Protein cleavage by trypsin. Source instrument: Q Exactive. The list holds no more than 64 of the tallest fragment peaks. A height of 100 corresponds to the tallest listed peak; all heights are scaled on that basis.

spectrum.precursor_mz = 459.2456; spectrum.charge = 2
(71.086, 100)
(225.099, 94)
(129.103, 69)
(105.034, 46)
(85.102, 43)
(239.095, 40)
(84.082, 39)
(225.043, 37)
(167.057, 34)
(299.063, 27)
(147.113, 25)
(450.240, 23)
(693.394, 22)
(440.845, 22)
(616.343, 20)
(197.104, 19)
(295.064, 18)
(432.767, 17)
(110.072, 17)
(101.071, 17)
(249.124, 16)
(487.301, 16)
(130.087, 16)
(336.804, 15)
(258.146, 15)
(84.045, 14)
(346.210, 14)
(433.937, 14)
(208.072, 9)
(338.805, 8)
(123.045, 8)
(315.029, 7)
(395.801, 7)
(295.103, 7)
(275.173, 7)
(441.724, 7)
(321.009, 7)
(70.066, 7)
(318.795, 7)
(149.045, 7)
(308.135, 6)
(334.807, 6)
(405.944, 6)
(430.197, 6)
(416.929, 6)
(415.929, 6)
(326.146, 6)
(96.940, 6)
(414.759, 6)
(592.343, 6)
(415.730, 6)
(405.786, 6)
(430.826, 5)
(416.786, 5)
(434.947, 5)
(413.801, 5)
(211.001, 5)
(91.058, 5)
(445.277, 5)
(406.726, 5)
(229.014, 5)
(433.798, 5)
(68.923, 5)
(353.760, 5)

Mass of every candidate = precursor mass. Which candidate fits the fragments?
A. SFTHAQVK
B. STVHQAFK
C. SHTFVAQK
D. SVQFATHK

SHTFVAQK, listed as C.

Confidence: 99%
Explained peaks:
- 147.11: y1
- 275.17: y2
- 346.21: y3
- 445.28: y4
- 592.34: y5
- 693.39: y6
- 415.73: y7++
- 225.10: b2
- 326.15: b3
- 129.10: y1-H2O
- 130.09: y1-NH3
- 258.15: y2-NH3
- 406.73: y7-H2O++
- 308.14: b3-H2O
- 197.10: a2
- 450.24: precursor-H2O++
- 84.05: Imm-Q-NH3
- 84.08: Imm-K-NH3
- 101.07: Imm-Q
- 110.07: Imm-H